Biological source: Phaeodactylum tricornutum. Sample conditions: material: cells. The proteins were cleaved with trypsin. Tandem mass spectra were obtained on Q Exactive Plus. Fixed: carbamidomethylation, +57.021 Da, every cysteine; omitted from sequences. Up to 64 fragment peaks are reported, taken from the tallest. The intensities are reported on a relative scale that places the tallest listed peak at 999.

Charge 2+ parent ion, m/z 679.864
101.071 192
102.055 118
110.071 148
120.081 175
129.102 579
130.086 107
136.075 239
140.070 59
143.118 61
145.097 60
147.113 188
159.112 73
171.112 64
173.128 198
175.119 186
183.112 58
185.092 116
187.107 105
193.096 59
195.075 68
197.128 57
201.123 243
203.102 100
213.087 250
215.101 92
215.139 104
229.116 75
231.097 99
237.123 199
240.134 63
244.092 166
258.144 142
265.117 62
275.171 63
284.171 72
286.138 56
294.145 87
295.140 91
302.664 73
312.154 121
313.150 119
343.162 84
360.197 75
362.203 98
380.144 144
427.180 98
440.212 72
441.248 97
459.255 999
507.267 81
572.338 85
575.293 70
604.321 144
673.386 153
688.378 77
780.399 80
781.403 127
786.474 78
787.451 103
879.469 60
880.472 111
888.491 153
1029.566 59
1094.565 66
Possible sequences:
1. ETVDQITIPSQK | 99%
Formula: C58H99N15O22
Monoisotopic mass: 1357.7089 Da
Matched intensity: 47%
Backbone bonds with an ion: 8 of 11
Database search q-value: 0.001
Protein: isoleucine--tRNA ligase (PTTT1_LOCUS22731, A0A8J9X4S7)
Protein positions: 476-487
Neutral mass: 1357.713 Da
Stretches of unproven order: E1-T2, V3-Q5
Fragment assignments:
immonium Q: 101.07
a1: 102.06
y1-H2O: 129.10
y1-NH3: 130.09
y1: 147.11
a2: 203.10
b2-H2O: 213.09
b2: 231.10
y2-NH3: 258.14
y2: 275.17
PSQ-H2O internal: 295.14
b3-H2O: 312.15
PSQ internal: 313.15
VDQ internal: 343.16
y3: 362.20
b4-H2O: 427.18
y4-H2O: 441.25
y4: 459.26
y5: 572.34
y6: 673.39
y7: 786.47